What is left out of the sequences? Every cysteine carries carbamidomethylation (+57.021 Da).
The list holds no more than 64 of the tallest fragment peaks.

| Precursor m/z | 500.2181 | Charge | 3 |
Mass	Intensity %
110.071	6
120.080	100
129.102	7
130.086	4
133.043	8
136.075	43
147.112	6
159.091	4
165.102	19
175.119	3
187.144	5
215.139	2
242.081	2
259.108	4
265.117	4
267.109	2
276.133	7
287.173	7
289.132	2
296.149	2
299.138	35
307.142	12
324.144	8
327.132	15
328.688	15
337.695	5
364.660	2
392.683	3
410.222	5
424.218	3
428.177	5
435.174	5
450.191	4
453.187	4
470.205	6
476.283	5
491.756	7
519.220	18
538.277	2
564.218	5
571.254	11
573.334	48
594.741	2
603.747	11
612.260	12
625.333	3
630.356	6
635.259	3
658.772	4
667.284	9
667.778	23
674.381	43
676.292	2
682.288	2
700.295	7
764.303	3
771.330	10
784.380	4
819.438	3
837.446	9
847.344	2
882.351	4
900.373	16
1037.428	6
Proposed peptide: FQWHEAETYCK
Certainty: confident
PTMs: only the fixed ones
Elemental formula: C68H91N17O20S
Calculated monoisotopic mass: 1497.6347 Da
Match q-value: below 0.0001
Protein match: Macrophage mannose receptor 1 (MRC1, P22897)
Protein positions: 1114-1124
Species: Homo sapiens
Measured neutral mass: 1497.632 Da
Residues the ladder does not order: none
Ions assigned: 110.071 immonium H; 120.080 immonium F; 129.102 y1-H2O; 130.086 y1-NH3; 133.043 immonium C(cam); 136.075 immonium Y; 147.112 y1; 159.091 immonium W; 259.108 b2-NH3; 265.117 internal TY; 267.109 internal HE; 276.133 b2; 289.132 y2-H2O; 296.149 internal WH-CO; 307.142 y2; 324.144 internal WH; 364.660 b5++; 435.174 internal WHE-H2O; 453.187 internal WHE; 470.205 y3; 519.220 y8++; 571.254 y4; 603.747 y9-NH3++; 612.260 y9++; 667.284 y10-H2O++; 676.292 y10++; 682.288 y5-H2O; 700.295 y5; 771.330 y6; 900.373 y7; 1037.428 y8
Probable co-eluting peptide: YYTPTISR, 2+, precursor 500.76. Ions: 175.119 y1; 327.132 b2; 428.177 b3; 476.283 y4; 573.334 y5; 674.381 y6; 837.446 y7

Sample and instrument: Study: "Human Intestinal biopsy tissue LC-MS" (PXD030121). The sample was prepared from Homo sapiens. Experimental condition: material: colon biopsy tissue; clinical group: severe ulcerative colitis; treatment: none (no infliximab history). The digesting enzyme was trypsin. Acquisition: HCD on Orbitrap Exploris 480.